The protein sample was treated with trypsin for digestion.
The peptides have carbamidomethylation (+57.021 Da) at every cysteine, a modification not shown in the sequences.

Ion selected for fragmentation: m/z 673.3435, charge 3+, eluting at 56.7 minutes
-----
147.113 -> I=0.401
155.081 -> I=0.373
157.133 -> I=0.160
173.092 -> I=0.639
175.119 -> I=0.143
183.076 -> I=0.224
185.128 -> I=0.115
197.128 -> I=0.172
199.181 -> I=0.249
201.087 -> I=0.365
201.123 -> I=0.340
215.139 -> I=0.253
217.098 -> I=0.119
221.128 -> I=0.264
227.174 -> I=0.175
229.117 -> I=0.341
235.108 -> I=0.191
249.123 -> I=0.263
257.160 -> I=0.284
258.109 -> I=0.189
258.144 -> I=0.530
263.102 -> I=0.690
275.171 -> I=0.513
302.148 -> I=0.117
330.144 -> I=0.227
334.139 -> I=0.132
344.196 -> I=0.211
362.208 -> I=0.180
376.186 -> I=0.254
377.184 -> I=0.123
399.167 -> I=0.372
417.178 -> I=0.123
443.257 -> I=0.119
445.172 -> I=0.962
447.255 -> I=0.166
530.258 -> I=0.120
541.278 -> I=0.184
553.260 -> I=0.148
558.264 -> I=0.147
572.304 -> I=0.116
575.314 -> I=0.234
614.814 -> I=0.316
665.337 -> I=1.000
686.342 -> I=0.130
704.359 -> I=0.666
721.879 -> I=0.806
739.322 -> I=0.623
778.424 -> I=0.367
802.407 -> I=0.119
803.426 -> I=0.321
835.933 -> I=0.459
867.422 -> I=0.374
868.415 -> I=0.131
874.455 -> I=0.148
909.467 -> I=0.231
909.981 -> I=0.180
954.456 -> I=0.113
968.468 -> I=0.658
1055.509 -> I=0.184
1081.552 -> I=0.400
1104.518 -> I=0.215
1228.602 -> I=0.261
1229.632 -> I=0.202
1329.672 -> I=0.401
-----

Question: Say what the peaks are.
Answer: {"y1 +K": 147.113, "y2 +Q": 275.171, "y4 +YD": 553.260, "y6 +GE": 739.322, "y7 +K": 867.422, "y8 +T": 968.468, "y9 +L": 1081.552, "y9++": 541.278, "y10++ +F": 614.814, "y11 +T": 1329.672, "y11++": 665.337, "y12++ +I": 721.879, "y13++ +L": 778.424, "y14++ +D": 835.933, "y15++ +F": 909.467, "b2 +EA": 201.087, "y2-H2O": 257.160, "y2-NH3": 258.144, "b2-H2O": 183.076, "b3-H2O": 330.144, "b4-H2O": 445.172, "a2": 173.092, "IT-H2O internal": 197.128, "LI-CO internal": 199.181, "DL-CO internal": 201.123, "IT internal": 215.139, "TF-CO internal": 221.128, "LI internal": 227.174, "DL internal": 229.117, "FD-CO internal": 235.108, "TF internal": 249.123, "FD internal": 263.102, "AFD internal": 334.139, "ITF-H2O internal": 344.196, "ITF internal": 362.208, "FDL internal": 376.186}

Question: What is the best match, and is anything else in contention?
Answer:
1. EAFDLITFLTKGEYDQK (99%)

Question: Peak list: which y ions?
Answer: y1, y2, y4, y6, y7, y8, y9, y10, y11, y12, y13, y14 and y15.

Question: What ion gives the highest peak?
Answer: That peak, m/z 665.337, is y11++: the last 11 residues (TFLTKGEYDQK), charge 2+.